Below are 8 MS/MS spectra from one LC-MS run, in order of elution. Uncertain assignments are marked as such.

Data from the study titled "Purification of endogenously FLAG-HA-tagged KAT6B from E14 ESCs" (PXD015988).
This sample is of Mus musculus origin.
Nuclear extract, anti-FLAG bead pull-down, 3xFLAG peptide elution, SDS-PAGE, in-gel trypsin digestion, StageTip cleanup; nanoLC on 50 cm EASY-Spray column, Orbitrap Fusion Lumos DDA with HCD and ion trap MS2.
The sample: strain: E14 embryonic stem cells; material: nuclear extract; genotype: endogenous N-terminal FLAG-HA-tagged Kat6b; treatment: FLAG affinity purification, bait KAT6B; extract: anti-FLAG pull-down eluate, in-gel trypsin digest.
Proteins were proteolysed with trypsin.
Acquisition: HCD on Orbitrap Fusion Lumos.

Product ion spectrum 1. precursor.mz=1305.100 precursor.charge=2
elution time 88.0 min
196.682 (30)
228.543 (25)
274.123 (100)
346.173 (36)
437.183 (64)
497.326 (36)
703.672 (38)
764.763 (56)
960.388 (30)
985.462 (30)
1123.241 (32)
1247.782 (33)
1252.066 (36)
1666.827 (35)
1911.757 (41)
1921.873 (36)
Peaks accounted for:
- 274.123: b2
- 437.183: b3
Candidate sequences:
1. C[+57.0215]LYELNFTVQSKEQEKDSEM[+15.9949]L as its M+2 isotope (confidence 0.40)

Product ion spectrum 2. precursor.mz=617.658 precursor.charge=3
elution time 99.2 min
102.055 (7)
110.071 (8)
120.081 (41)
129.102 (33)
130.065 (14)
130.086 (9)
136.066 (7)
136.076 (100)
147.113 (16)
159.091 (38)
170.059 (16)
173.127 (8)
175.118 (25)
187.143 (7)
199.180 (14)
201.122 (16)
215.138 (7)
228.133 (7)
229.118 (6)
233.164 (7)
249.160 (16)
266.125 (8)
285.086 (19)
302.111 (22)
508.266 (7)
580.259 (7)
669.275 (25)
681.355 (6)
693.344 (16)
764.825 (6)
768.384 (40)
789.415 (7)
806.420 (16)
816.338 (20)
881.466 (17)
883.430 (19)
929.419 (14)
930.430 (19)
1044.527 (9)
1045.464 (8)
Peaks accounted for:
- 147.113: y1
- 681.355: y6
- 768.384: y7
- 881.466: y8
- 1044.527: y9
- 266.125: b2
- 580.259: b4
- 693.344: b5
- 806.420: b6
- 129.102: y1-H2O
- 130.086: y1-NH3
- 173.127: internal-LS-CO
- 201.122: internal-LS
- 110.071: immonium H
- 136.076: immonium Y
- 159.091: immonium W
Candidate sequences:
1. QHQWLLYLSNSGYLK as its M+1 isotope (confidence 0.99)
Elemental formula: C87H128N22O23
Bond coverage: 8 of 14
Stretches of unproven order: Q1-H2, Q3-W4, N10-L14

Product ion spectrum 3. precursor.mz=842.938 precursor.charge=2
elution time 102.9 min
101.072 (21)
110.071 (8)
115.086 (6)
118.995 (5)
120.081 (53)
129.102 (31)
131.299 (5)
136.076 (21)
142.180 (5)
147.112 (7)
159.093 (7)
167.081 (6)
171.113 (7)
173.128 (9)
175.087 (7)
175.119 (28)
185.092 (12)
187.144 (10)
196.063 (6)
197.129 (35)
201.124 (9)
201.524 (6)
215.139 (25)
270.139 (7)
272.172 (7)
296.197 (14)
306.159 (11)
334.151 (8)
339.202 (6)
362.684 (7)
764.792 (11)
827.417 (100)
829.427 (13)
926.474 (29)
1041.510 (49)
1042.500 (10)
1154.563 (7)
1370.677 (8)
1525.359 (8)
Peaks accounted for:
- 175.119: y1
- 827.417: y7
- 1041.510: y9
- 1370.677: y12
- 215.139: b2
- 197.129: b2-H2O
- 296.197: b3-H2O
- 187.144: a2
- 167.081: internal-SP-H2O
- 173.128: internal-TV-CO
- 185.092: internal-SP
- 201.124: internal-TV
- 159.093: immonium W
Candidate sequences:
1. LTVTDLDVPNSPAWR as its M+1 isotope (confidence 0.90)
Elemental formula: C75H118N20O24
Bond coverage: 5 of 14
Stretches of unproven order: L1-T2, T4-L6, D7-V8, P9-W14

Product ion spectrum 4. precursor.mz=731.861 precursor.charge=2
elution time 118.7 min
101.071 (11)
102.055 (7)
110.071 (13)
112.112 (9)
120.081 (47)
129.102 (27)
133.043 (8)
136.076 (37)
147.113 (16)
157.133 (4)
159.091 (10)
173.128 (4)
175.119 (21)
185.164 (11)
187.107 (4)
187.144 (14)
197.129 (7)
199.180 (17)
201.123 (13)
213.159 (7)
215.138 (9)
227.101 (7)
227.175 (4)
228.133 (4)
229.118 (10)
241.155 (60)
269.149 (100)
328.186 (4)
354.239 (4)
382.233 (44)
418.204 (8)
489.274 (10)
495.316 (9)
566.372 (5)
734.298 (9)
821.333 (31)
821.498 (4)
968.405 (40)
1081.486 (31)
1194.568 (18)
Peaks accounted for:
- 175.119: y1
- 418.204: y3
- 734.298: y6
- 821.333: y7
- 968.405: y8
- 1081.486: y9
- 1194.568: y10
- 269.149: b2
- 382.233: b3
- 495.316: b4
- 241.155: a2
- 354.239: a3
- 199.180: internal-LI-CO
- 227.175: internal-LI
- 102.055: immonium E
- 120.081: immonium F
Candidate sequences:
1. [+26.0157]-ELILFSNSDNER (confidence 0.90)
Bond coverage: 7 of 11
Stretches of unproven order: E1-L2, N7-D9, N10-E11

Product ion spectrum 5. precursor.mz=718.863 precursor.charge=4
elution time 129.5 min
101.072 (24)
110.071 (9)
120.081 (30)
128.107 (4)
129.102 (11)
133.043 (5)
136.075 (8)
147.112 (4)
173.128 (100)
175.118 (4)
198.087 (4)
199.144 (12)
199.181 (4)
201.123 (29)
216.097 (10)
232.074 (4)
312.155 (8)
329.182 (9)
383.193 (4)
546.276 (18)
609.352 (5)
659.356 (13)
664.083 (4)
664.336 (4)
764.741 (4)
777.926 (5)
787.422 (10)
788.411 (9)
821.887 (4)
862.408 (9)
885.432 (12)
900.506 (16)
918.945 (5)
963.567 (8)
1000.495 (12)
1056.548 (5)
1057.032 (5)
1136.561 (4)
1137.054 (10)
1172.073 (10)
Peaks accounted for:
- 175.118: y1
- 546.276: y4
- 659.356: y5
- 787.422: y6
- 900.506: y7
- 609.352: y10^2+
- 777.926: y13^2+
- 1056.548: y18^2+
- 1136.561: y19^2+
- 1172.073: y20^2+
- 201.123: b2
- 329.182: b3
- 312.155: b3-NH3
- 173.128: a2
- 198.087: internal-QS-H2O
- 216.097: internal-QS
- 232.074: internal-AC[+57.0215]
- 101.072: immonium Q
- 110.071: immonium H
- 120.081: immonium F
- 133.043: immonium C(cam)
- 1137.054: y19^2+ 13C
Candidate sequences:
1. TVQSLAC[+57.0215]LEEADHTVGFILQLSHFR as its M+1 isotope (confidence 0.95)
Elemental formula: C127H199N35O39S
Bond coverage: 12 of 24
Stretches of unproven order: T1-V2, S4-L5, L8-D12, H13-V15, G16-I18, S22-F24

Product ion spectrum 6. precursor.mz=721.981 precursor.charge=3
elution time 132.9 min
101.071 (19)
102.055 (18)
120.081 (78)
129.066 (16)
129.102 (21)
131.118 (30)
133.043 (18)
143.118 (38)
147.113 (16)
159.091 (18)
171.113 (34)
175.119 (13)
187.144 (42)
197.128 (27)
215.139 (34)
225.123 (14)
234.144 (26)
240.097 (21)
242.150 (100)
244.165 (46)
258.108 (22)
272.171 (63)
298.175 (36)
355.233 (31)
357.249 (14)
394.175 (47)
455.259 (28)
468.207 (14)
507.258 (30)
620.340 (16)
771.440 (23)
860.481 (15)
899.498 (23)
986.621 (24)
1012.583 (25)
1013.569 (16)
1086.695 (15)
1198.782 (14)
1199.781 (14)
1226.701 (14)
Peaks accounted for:
- 147.113: y1
- 234.144: y2
- 394.175: y3
- 507.258: y4
- 620.340: y5
- 171.113: b2
- 242.150: b3
- 129.102: y1-H2O
- 143.118: a2
- 355.233: internal-QLI
- 101.071: immonium Q
- 102.055: immonium E
- 120.081: immonium F
- 133.043: immonium C(cam)
- 159.091: immonium W
Candidate sequences:
1. GLADFWC[+57.0215]FEC[+57.0215]EQLIC[+57.0215]SK as its M+1 isotope (confidence 0.90)
Elemental formula: C95H139N23O29S3
Bond coverage: 7 of 16
Stretches of unproven order: G1-L2, D4-Q12

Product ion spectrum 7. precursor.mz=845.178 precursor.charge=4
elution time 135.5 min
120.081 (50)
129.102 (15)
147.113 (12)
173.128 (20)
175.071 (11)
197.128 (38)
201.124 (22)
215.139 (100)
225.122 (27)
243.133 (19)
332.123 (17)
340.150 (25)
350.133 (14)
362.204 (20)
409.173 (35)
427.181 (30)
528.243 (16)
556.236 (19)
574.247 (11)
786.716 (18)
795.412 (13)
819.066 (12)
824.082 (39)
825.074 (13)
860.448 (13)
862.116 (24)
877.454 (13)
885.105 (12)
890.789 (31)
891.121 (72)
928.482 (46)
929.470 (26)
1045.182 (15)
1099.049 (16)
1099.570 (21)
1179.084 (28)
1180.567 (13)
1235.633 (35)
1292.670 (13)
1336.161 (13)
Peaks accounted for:
- 147.113: y1
- 362.204: y3
- 877.454: y8
- 928.482: y16^2+
- 1099.049: y19^2+
- 1179.084: y20^2+
- 1235.633: y21^2+
- 824.082: y21^3+
- 890.789: y23^3+
- 243.133: b2
- 129.102: y1-H2O
- 860.448: y8-NH3
- 225.122: b2-H2O
- 340.150: b3-H2O
- 427.181: b4-H2O
- 574.247: b5-H2O
- 215.139: a2
- 173.128: internal-LS-CO
- 175.071: internal-SS
- 201.124: internal-LS
- 332.123: internal-DSF-H2O
- 350.133: internal-DSF
- 120.081: immonium F
- 891.121: y23^3+ 13C
Candidate sequences:
1. EIDSFLSILC[+57.0215]NNLHELRENTVSSLVESQK as its M+3 isotope (confidence 0.85)
Elemental formula: C144H236N40O51S
Bond coverage: 9 of 28
Stretches of unproven order: E1-I2, D3-L6, S7-I8, N11-L13, H14-V21, S22-E26, S27-Q28

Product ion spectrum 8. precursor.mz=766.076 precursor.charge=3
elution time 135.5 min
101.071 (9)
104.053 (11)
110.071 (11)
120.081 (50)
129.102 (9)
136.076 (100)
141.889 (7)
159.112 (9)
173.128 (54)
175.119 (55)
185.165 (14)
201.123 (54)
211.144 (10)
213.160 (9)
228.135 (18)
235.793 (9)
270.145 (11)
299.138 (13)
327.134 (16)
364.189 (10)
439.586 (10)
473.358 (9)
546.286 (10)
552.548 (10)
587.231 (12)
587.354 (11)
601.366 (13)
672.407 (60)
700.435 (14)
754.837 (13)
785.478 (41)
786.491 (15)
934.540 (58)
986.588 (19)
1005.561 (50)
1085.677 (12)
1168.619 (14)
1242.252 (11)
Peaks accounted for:
- 175.119: y1
- 587.354: y5
- 700.435: y6
- 934.540: y8
- 1005.561: y9
- 1168.619: y10
- 173.128: internal-SL-CO
- 185.165: internal-LV-CO
- 201.123: internal-SL
- 213.160: internal-LV
- 299.138: internal-YY-CO
- 327.134: internal-YY
- 364.189: internal-SLY
- 101.071: immonium Q
- 120.081: immonium F
- 136.076: immonium Y
Candidate sequences:
1. ITQYEKSLYYASFLEALVR as its M+2 isotope (confidence 0.90)
Elemental formula: C108H164N24O31
Bond coverage: 6 of 18
Stretches of unproven order: I1-Y9, S12-F13, E15-V18